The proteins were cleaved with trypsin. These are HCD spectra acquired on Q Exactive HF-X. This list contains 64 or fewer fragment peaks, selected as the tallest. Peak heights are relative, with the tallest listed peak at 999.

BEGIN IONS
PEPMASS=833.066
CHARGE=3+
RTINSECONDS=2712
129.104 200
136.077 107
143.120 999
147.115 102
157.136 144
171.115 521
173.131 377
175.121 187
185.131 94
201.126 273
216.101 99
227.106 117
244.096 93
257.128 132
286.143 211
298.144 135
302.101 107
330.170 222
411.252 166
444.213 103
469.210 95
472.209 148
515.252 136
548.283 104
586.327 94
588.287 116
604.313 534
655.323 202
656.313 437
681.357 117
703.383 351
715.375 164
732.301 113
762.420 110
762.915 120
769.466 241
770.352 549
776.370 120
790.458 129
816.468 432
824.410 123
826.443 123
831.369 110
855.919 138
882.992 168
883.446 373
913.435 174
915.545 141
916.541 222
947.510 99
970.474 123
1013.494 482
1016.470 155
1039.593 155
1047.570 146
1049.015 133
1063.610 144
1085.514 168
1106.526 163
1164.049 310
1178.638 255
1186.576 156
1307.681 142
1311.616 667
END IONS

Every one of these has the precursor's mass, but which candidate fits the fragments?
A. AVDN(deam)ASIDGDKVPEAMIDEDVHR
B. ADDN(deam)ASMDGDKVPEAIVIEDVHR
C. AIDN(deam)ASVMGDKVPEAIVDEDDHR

A, i.e. AVDN(deam)ASIDGDKVPEAMIDEDVHR. b and y ions that find a matching peak: 17 for A, 4 for B and 3 for C.

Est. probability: 99%
Fragment annotation: 175.121 -> y1; 411.252 -> y3; 655.323 -> y5; 770.352 -> y6; 883.446 -> y7; 1085.514 -> y9; 1311.616 -> y11; 656.313 -> y11(2+); 855.919 -> y15(2+); 913.435 -> y16(2+); 1013.494 -> y18(2+); 1049.015 -> y19(2+); 1106.526 -> y20(2+); 1164.049 -> y21(2+); 171.115 -> b2; 286.143 -> b3; 472.209 -> b5; 1186.576 -> b12; 143.120 -> a2; 444.213 -> a5; 173.131 -> SI-CO internal; 201.126 -> SI internal; 227.106 -> PE internal; 298.144 -> PEA internal; 302.101 -> DN(deam)A internal